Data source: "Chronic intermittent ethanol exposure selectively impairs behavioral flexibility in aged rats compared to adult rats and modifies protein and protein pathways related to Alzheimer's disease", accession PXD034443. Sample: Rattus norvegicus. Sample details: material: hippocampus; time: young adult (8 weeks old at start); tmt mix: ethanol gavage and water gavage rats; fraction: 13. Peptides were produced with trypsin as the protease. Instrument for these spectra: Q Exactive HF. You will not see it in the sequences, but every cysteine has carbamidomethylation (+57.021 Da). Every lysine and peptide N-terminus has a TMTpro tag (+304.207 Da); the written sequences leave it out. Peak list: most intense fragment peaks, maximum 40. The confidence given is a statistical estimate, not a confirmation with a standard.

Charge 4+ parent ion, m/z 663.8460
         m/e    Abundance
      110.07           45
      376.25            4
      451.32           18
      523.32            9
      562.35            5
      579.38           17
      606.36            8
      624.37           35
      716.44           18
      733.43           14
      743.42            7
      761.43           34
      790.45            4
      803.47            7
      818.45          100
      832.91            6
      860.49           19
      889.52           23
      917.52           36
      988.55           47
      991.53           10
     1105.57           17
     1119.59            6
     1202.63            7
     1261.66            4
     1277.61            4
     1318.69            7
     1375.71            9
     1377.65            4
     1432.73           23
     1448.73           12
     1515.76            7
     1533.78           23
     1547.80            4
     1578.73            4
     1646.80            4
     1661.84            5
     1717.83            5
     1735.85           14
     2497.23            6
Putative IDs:
* AFTHGVAMTGGGGVNMGSHQK (99%)
Precursor error: -0.3 ppm
Intensity explained: 97%
Backbone bonds with an ion: 20 of 20
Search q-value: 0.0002
Source protein: Gamma-adducin (Add3, Q62847)
Labelled peaks: 818.45 [b5], 988.55 [b7], 110.07 [imm. H], 917.52 [b6], 624.37 [b3], 761.43 [b4], 889.52 [a6], 1533.78 [y13], 1432.73 [y12], 860.49 [y5], 716.44 [y3], 451.32 [y1], 579.38 [y2], 1105.57 [y7], 733.43 [a4], 1735.85 [y15], 1448.73 [b13], 991.53 [y6], 523.32 [b2], 1375.71 [y11], 606.36 [b3-18], 1515.76 [y13-18], 1202.63 [b9-18], 803.47 [y4], 1318.69 [y10], 743.42 [b4-18], 832.91 [y14^2], 1119.59 [b8], 1661.84 [b15], 562.35 [y2-17], 1717.83 [y15-18], 1261.66 [y9], 1547.80 [b14], 790.45 [a5], 376.25 [b1], 1646.80 [y14-18]